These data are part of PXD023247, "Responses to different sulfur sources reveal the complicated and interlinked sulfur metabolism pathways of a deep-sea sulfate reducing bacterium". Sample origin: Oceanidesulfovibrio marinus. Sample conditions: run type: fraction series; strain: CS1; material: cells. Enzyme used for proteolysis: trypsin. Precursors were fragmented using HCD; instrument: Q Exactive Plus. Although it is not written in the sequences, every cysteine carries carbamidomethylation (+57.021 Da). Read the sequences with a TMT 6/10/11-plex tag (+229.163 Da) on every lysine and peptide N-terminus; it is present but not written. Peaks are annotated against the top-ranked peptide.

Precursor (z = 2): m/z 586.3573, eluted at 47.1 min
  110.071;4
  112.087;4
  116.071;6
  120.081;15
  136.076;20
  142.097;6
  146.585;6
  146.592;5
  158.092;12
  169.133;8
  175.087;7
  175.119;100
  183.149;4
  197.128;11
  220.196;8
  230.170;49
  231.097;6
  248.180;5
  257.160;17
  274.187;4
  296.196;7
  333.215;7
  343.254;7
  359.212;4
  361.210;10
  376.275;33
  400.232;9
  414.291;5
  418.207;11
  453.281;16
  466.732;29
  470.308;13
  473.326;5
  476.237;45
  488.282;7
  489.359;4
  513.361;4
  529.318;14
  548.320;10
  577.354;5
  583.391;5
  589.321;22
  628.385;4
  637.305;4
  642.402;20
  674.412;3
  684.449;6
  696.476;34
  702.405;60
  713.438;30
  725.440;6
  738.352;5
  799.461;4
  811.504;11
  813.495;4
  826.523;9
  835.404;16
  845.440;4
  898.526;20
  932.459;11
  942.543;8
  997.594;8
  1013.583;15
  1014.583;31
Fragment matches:
175.119 y1 +R
274.187 y2 +V
470.308 y4 +PV
583.391 y5 +L
696.476 y6 +L
811.504 y7 +D
361.210 b1 +M
476.237 b2 +D
589.321 b3 +L
702.405 b4 +L
799.461 b5 +P
898.526 b6 +V
997.594 b7 +V
158.092 y1-NH3
257.160 y2-NH3
453.281 y4-NH3
333.215 a1
674.412 a4
577.354 precursor-H2O^2
169.133 internal PV-CO
197.128 internal PV
296.196 internal PVV
112.087 imm R-NH3
230.170 tag ion
Candidate peptides:
* MDLLPVVR (confidence 99%)
Chemical formula: C50[13C]4H95N12[15N]O13S; Monoisotopic mass: 1170.6998 Da; Bond coverage: 7 of 7; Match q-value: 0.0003; Neutral mass: 1170.700 Da